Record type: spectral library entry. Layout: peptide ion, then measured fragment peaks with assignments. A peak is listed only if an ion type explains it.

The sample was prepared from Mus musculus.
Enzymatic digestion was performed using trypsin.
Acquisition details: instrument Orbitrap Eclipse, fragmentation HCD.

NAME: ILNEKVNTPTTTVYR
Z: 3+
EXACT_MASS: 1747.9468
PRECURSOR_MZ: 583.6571
Ion m/z, I, Ion
136.08, 92, Imm-Y
158.09, 40, y1-NH3
175.12, 63, y1
199.18, 99, a2
227.18, 35, b2
419.23, 35, y7 2+
471.26, 26, int(NEKV)
538.29, 28, y4
639.35, 55, y5
740.39, 42, y6
752.89, 21, y13-H2O 2+
753.38, 36, y13-NH3 2+
761.90, 28, y13 2+
819.43, 22, y7-H2O
837.45, 100, y7
1052.53, 40, y9
1151.61, 31, y10
END
Assignment confidence: very high, 99%

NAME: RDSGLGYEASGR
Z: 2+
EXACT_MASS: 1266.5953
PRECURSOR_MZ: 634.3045
Ion m/z, I, Ion
112.09, 6, Imm-R-NH3
158.09, 9, y1-NH3
175.12, 58, y1
255.11, 6, b2-NH3
272.13, 7, b2
373.18, 8, y4-NH3
390.21, 10, y4
529.27, 8, b5
586.30, 8, b6
625.30, 24, prec-H2O 2+
625.79, 100, prec-NH3 2+
749.36, 10, b7
878.40, 18, b8
909.45, 9, y9
949.43, 8, b9
996.48, 20, y10
1093.50, 7, b11
1094.47, 7, y11-NH3
1111.51, 14, y11
END
Assignment confidence: very high, 99%

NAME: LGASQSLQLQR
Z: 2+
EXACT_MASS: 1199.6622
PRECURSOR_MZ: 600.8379
Ion m/z, I, Ion
86.10, 78, Imm-L/I
101.07, 42, Imm-Q
143.12, 33, a2
171.11, 51, b2
175.12, 43, y1
216.10, 24, int(GAS)
242.15, 31, b3
416.26, 22, y3
544.32, 66, y4
657.40, 32, y5
744.44, 100, y6
872.49, 39, y7
959.53, 65, y8
1087.57, 29, y10
END
Assignment confidence: very high, 99%

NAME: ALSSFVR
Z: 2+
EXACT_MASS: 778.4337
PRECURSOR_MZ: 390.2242
Ion m/z, I, Ion
72.08, 12, Imm-V
86.10, 100, Imm-L/I
120.08, 25, Imm-F
157.13, 54, a2
158.09, 7, y1-NH3
175.12, 23, y1
185.13, 11, b2
244.16, 5, a3
257.16, 5, y2-NH3
274.19, 3, y2
304.13, 7, int(SSF-H2O)
322.14, 4, int(SSF)
404.23, 3, y3-NH3
421.26, 5, y3
508.29, 9, y4
577.31, 4, y5-H2O
595.32, 66, y5
708.40, 3, y6
END
Assignment confidence: very high, 99%

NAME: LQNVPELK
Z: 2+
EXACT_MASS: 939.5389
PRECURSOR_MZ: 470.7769
Ion m/z, I, Ion
84.04, 13, Imm-E-H2O
84.08, 21, Imm-K-NH3
86.10, 100, Imm-L/I
87.06, 8, Imm-N
101.07, 7, Imm-Q
102.05, 6, Imm-E
129.10, 36, y1-H2O
130.09, 9, y1-NH3
147.11, 14, y1
225.12, 10, b2-NH3
242.15, 20, b2
260.20, 20, y2
340.19, 10, int(PEL)
356.19, 6, b3
405.23, 10, y7-H2O 2+
486.29, 64, y4
585.36, 8, y5
699.40, 27, y6
810.43, 14, y7-NH3
END
Assignment confidence: very high, 99%